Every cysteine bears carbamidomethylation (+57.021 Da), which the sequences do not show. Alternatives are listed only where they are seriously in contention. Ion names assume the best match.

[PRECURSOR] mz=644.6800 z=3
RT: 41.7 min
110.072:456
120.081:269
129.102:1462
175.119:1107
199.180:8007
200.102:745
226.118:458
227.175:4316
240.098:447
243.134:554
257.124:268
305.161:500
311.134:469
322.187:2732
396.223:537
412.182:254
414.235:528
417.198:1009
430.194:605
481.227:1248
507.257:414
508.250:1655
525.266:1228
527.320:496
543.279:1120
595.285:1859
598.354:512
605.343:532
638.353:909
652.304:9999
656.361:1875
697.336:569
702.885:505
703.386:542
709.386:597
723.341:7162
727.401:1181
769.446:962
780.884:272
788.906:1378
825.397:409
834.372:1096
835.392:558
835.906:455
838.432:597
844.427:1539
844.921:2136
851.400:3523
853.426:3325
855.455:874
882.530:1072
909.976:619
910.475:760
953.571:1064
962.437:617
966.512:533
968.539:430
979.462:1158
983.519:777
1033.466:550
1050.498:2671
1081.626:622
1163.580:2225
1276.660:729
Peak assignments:
175.119	y1
322.187	y2
226.118	y3++
508.250	y4
595.285	y5
652.304	y6
723.341	y7
851.400	y8
979.462	y9
1050.498	y10
1163.580	y11
1276.660	y12
702.885	y13++
788.906	y15++
853.426	y16++
909.976	y17++
227.175	b2
656.361	b6
769.446	b7
882.530	b8
953.571	b9
1081.626	b10
605.343	b11++
305.161	y2-NH3
834.372	y8-NH3
417.198	y8-H2O++
962.437	y9-NH3
481.227	y9-H2O++
1033.466	y10-NH3
844.427	y16-H2O++
844.921	y16-NH3++
638.353	b6-H2O
199.180	a2
966.512	parent++
200.102	internal AQ
243.134	internal LE
257.124	internal QQ
414.235	internal GDKL
430.194	internal EGDK
120.081	immonium F
703.386	y13++ iso1
910.475	y17++ iso1
Top candidate: LLEGDKLLAQQAGSGEFR 99%
PTMs: none
Elemental formula: C84H138N24O28
Calculated monoisotopic mass: 1931.0112 Da
Bonds covered: 16 of 17
Protein match: Coiled-coil domain-containing protein 85C (CCDC85C, A6NKD9)
Neutral mass: 1931.018 Da

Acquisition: The sample was obtained from Homo sapiens. Enzymatic digestion was performed using trypsin. Fragmentation mode: HCD.